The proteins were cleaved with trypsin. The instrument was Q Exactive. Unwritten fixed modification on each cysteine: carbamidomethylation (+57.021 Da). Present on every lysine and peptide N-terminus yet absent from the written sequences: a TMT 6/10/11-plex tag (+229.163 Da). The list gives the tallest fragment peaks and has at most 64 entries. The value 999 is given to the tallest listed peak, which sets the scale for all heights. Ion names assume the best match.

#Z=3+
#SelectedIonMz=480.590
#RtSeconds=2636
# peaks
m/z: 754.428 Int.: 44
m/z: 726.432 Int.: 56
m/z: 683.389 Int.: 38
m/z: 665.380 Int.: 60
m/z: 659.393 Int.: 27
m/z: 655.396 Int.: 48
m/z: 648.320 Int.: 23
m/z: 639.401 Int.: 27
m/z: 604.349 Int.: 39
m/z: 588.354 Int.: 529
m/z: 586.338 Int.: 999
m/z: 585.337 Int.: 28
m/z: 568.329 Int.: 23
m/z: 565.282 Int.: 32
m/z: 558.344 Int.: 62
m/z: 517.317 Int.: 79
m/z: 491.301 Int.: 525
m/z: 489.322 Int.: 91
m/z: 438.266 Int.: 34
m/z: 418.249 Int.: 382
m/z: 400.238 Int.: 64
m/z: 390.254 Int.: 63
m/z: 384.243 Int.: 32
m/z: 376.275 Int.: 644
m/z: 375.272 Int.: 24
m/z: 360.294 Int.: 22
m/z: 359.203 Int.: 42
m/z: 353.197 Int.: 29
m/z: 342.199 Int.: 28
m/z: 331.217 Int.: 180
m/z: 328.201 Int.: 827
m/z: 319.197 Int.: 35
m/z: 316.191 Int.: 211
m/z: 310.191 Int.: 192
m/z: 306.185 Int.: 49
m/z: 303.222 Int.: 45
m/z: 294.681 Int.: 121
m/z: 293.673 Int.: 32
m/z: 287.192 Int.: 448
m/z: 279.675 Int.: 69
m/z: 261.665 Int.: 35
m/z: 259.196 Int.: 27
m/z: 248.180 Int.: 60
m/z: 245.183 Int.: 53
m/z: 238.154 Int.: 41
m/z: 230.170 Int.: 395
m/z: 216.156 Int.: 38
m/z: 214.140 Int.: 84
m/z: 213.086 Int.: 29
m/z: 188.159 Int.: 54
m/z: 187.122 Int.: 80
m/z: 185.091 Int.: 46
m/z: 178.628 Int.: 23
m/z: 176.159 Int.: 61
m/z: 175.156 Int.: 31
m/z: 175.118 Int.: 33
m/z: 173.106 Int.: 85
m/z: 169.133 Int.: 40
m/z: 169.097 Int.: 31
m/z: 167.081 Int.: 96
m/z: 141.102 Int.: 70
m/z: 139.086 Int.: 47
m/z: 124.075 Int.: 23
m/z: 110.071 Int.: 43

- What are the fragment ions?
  [(376.275, "y1 +K"), (491.301, "y2 +D"), (588.354, "y3 +P"), (294.681, "y3^2+"), (659.393, "y4 +A"), (331.217, "b1 +T"), (418.249, "b2 +S"), (517.317, "b3 +V"), (400.238, "b2-18"), (586.338, "b4-98"), (683.389, "b5-98"), (754.428, "b6-98"), (303.222, "a1"), (390.254, "a2"), (489.322, "a3"), (141.102, "PA-28 internal"), (169.097, "PA internal"), (185.091, "PD-28 internal"), (213.086, "PD internal"), (230.170, "whole tag")]

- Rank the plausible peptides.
  #1 TSVS(+79.97)PAPDK [99%]

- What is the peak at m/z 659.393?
  Peak at m/z 659.393, assigned y4: the last 4 residues (APDK), charge 1+.

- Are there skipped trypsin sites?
  None were missed.

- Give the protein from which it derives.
  Zinc finger protein 217 (ZNF217, O75362), residues 845 to 853.